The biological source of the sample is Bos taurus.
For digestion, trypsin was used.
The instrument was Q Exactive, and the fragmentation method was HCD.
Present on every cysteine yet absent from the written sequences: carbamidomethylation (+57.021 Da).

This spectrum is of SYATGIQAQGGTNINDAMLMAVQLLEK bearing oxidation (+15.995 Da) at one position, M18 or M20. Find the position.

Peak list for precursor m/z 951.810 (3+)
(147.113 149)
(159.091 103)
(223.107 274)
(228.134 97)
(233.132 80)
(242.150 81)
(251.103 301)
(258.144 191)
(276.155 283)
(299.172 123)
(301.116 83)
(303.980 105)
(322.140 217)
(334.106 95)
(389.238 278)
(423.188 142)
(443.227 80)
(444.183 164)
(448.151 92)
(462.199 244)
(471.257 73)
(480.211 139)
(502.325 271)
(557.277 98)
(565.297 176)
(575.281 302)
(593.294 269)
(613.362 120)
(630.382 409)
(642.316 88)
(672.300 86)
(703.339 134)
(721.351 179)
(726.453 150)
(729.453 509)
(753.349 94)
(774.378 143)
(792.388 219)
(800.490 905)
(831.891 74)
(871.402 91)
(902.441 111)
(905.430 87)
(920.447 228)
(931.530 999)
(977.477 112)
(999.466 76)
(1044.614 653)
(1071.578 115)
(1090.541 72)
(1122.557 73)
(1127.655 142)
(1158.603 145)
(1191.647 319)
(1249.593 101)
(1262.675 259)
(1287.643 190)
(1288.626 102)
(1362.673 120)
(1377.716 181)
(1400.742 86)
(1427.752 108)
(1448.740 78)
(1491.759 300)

A modification at M18 accounts for y8 at 931.530 and y9 at 1044.614, whereas one at M20 does not. M18 is the site: SYATGIQAQGGTNINDAM[+15.9949]LMAVQLLEK.

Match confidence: 99%
Peak identities: 931.530 (y8); 800.490 (y7); 1044.614 (y9); 729.453 (y6); 630.382 (y5); 1191.647 (y10); 575.281 (b6-H2O); 251.103 (b2); 1491.759 (y13); 276.155 (y2); 389.238 (y3); 223.107 (a2); 502.325 (y4); 593.294 (b6); 1262.675 (y11); 462.199 (b5-H2O); 920.447 (b9); 792.388 (b8); 322.140 (b3); 258.144 (y2-H2O); 1377.716 (y12); 721.351 (b7); 565.297 (a6); 147.113 (y1); 774.378 (b8-H2O); 423.188 (b4); 1127.655 (y10-CH4SO); 480.211 (b5); 703.339 (b7-H2O); 299.172 (int GIQ); 613.362 (y5-NH3); 1362.673 (b14); 977.477 (b10); 902.441 (b9-H2O); 1427.752 (y13-CH4SO); 1249.593 (b13); 228.134 (int NI); 334.106 (int DAM[+15.9949]); 448.151 (int NDAM[+15.9949]); 301.116 (int NDA); 242.150 (int IQ); 443.227 (int TNIN); 1122.557 (y21-NH3^2)